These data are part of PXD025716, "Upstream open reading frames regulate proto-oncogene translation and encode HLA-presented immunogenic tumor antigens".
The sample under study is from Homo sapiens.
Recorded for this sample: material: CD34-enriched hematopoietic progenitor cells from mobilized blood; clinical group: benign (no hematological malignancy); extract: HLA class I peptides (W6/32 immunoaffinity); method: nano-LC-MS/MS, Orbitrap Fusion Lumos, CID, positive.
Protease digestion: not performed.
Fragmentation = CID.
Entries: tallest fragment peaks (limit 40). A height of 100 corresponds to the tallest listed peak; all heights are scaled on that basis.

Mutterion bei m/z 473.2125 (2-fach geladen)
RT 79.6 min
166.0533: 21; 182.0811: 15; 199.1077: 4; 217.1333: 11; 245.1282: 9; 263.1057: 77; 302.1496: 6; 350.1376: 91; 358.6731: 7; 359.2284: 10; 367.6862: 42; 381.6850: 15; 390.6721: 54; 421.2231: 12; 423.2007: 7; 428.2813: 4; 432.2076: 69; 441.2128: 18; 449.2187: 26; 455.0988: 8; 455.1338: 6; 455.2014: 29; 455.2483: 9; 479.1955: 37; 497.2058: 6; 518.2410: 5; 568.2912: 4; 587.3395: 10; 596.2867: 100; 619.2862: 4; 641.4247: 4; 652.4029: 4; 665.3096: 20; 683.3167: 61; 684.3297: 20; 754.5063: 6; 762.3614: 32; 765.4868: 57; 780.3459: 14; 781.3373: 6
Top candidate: FPGFFSPM(ox)
Estimated probability: 98%
Modified residues: oxidation on M8; Elemental formula: C47H60N8O11S; Mass error: +0.2 ppm; From protein: Fibrinogen alpha chain (FGA, P02671); Protein's organism: Homo sapiens
Matched peaks: 596.2867 = b_5, 350.1376 = y_3, 263.1057 = y_2, 683.3167 = b_6, 479.1955 = y_4-18, 762.3614 = b_7-18, 449.2187 = b_4, 166.0533 = y_1, 665.3096 = b_6-18, 441.2128 = precursor-64^2, 421.2231 = a_4, 217.1333 = a_2, 245.1282 = b_2, 497.2058 = y_4, 302.1496 = b_3, 568.2912 = a_5, 199.1077 = y_2-64